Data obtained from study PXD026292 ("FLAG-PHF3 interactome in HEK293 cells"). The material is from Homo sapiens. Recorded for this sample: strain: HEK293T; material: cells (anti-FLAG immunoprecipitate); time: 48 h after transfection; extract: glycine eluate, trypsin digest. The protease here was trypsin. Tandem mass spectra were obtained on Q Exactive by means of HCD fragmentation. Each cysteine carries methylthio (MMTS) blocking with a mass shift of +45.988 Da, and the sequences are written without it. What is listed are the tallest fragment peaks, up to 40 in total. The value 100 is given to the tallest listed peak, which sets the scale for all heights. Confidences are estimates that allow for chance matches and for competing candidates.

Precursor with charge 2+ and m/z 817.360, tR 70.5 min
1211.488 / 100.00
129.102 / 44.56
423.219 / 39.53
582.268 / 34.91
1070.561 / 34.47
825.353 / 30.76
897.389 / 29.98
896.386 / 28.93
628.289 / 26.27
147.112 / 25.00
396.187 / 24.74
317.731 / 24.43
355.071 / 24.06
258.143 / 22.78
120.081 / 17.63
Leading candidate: RYFDENAAEDFEK
Conf.: highly likely, 90%
Also possible: none found
Modified residues: none | Chemical formula: C72H100N18O26 | Monoisotopic mass: 1632.7056 Da | Intensity explained: 79% | Cleavages seen: 5 of 12 | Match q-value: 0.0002 | Stretches of unproven order: R1-D4, E5-N6, A8-D10, F11-E12
Matched peaks: 120.081 [imm F]; 129.102 [y1-18]; 147.112 [y1]; 258.143 [y2-18]; 396.187 [y7-18^2+]; 423.219 [y3]; 582.268 [b4]; 825.353 [b6]; 896.386 [b7]; 897.389 [b7 iso1]; 1211.488 [b10]